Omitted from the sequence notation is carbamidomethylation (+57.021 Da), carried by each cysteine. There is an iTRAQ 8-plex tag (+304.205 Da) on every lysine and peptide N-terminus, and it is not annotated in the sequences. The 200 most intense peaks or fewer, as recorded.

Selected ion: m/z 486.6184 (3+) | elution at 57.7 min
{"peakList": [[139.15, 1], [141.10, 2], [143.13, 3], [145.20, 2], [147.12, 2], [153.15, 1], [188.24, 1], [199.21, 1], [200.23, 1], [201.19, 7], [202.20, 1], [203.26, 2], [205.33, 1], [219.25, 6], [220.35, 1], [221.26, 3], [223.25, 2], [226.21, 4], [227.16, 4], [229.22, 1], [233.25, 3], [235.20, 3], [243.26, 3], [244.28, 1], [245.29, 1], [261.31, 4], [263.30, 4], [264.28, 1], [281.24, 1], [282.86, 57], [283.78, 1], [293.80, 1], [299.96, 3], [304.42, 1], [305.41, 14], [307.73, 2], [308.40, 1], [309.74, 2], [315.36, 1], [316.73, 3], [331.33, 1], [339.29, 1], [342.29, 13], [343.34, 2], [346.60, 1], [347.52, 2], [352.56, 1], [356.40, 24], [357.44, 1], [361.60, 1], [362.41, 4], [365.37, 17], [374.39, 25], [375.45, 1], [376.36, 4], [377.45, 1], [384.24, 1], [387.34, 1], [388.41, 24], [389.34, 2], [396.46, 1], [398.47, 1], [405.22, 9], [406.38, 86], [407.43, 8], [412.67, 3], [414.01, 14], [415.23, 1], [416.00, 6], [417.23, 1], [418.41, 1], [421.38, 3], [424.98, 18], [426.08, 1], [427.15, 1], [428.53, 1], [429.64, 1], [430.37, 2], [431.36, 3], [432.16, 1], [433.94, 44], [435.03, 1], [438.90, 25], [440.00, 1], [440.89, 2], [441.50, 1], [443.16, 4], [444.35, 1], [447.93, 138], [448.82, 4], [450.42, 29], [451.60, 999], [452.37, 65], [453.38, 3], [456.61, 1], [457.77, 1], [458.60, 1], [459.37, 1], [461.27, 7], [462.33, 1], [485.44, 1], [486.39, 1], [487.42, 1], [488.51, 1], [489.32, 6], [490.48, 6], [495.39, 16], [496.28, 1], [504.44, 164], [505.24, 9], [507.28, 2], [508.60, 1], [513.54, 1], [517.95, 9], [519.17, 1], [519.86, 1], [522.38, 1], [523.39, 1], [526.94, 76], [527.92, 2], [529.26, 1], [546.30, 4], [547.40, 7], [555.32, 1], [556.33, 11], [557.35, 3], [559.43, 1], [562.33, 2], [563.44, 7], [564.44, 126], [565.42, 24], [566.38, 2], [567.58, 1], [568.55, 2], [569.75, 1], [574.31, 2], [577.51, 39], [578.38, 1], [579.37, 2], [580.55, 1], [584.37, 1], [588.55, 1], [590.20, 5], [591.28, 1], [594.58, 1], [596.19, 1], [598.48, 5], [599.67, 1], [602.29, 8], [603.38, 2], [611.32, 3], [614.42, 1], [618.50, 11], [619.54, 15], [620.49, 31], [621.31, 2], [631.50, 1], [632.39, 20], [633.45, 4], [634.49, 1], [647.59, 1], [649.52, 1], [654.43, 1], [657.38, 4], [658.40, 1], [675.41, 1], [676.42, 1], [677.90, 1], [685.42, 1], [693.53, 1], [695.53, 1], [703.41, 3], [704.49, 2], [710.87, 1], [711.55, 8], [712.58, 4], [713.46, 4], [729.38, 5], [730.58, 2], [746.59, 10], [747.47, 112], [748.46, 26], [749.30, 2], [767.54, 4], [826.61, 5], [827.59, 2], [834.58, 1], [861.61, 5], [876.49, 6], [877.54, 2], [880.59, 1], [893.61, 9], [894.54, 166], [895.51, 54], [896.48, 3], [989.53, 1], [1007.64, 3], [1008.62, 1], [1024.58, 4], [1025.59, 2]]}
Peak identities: 451.60 is y1, 564.44 is y2, 282.86 is y2(2+), 356.40 is y3(2+), 526.94 is y6(2+), 406.38 is b1, 632.39 is b3, 747.47 is b4, 374.39 is b4(2+), 894.54 is b5, 447.93 is b5(2+), 504.44 is b6(2+), 438.90 is b5-H2O(2+), 407.43 is b1 M+1, 565.42 is y2 M+1, 633.45 is b3 M+1, 748.46 is b4 M+1, 895.51 is b5 M+1
Best candidate: TPEDFLK, probability 0.99
Modified residues: only the fixed ones; Calculated mass: 1456.8387 Da; Precursor error: -3.7 ppm; Explained intensity: 74%; Measured neutral mass: 1456.833 Da; Order taken from the database: P2-E3

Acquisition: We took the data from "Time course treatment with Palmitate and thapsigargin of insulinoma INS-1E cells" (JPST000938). Species: Rattus rattus. Recorded for this sample: material: INS-1E insulinoma cells; strain: INS-1E. The digesting enzyme was trypsin. Tandem mass spectra were obtained on LTQ Orbitrap Velos by means of CID fragmentation. Low-resolution MS/MS; allow 0.5 m/z on fragment masses.